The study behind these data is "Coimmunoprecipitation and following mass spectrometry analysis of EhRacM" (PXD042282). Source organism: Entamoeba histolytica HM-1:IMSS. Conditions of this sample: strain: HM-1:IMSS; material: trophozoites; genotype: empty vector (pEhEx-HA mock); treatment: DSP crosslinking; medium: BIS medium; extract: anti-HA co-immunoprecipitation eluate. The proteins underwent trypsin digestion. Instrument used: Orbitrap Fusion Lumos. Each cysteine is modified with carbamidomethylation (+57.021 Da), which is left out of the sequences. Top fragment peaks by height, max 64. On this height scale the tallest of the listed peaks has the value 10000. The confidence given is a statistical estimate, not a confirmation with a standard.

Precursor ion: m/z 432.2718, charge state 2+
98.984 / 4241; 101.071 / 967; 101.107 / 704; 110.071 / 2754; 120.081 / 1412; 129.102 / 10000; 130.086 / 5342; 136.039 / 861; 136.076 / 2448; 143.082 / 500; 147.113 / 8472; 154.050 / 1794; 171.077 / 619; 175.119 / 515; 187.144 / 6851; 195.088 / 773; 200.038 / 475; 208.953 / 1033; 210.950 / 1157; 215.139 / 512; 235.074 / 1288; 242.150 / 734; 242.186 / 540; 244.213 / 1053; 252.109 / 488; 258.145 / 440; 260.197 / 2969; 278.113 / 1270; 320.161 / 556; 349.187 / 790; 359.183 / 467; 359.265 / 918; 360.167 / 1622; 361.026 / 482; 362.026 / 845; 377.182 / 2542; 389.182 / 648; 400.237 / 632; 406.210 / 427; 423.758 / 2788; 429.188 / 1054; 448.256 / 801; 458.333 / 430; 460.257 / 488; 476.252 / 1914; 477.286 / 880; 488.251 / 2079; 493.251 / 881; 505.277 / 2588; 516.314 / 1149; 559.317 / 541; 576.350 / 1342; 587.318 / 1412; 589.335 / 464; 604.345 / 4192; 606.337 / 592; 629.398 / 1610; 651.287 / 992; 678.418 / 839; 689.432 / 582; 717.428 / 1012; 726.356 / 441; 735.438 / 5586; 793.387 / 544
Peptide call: KGGYVVIK
ID confidence: very strong
Elemental formula: C41H70N10O10; Precursor error: +1.6 ppm; Bond coverage: 6 of 7; Measured neutral mass: 862.529 Da
Peak annotations:
  147.113 y1
  260.197 y2
  359.265 y3
  458.333 y4
  678.418 y6
  735.438 y7
  406.210 b4
  505.277 b5
  604.345 b6
  717.428 b7
  129.102 y1-H2O
  130.086 y1-NH3
  242.186 y2-H2O
  389.182 b4-NH3
  488.251 b5-NH3
  587.318 b6-NH3
  101.107 a1
  576.350 a6
  689.432 a7
  423.758 p-NH3 2+
  278.113 int. GGY
  320.161 int. GYV
  377.182 int. GGYV
  136.076 immonium Y